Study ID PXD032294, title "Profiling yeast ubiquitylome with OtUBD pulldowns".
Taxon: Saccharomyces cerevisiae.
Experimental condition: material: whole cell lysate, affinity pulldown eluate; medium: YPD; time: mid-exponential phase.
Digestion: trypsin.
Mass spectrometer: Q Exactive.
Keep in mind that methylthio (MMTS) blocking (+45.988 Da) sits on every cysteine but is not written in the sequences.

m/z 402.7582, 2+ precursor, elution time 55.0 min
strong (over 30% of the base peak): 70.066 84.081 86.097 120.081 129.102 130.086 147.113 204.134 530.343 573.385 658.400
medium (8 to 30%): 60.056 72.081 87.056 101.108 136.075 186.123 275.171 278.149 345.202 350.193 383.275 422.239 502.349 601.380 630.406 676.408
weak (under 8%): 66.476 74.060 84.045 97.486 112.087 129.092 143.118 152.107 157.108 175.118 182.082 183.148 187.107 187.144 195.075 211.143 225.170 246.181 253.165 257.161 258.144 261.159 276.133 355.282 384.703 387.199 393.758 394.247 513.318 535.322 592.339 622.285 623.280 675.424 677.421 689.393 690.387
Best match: RLIFAGK
How sure: 99%
PTMs: none
Elemental formula: C38H65N11O8
Error: +0.1 ppm
Share of listed intensity explained: 76%
Measured neutral mass: 803.502 Da
Termini: one end was not made by the enzyme
Stretches of unproven order: R1-L2
Ion assignments: 129.102 [y(1)-H2O] | 84.081 [imm K-NH3] | 130.086 [y(1)-NH3] | 147.113 [y(1)] | 204.134 [y(2)] | 86.097 [imm L/I] | 658.400 [b(6)] | 530.343 [b(4)] | 573.385 [a(5)] | 120.081 [imm F] | 601.380 [b(5)] | 630.406 [a(6)] | 186.123 [y(2)-H2O] | 383.275 [b(3)] | 275.171 [y(3)] | 502.349 [a(4)] | 422.239 [y(4)] | 101.108 [imm K] | 355.282 [a(3)] | 187.107 [y(2)-NH3] | 394.247 [parent-NH3^2] | 258.144 [y(3)-NH3] | 535.322 [y(5)] | 276.133 [internal-FAG] | 257.161 [b(4)-NH3^2] | 112.087 [imm R-NH3] | 513.318 [b(4)-NH3] | 253.165 [b(2)-NH3] | 261.159 [internal-IF]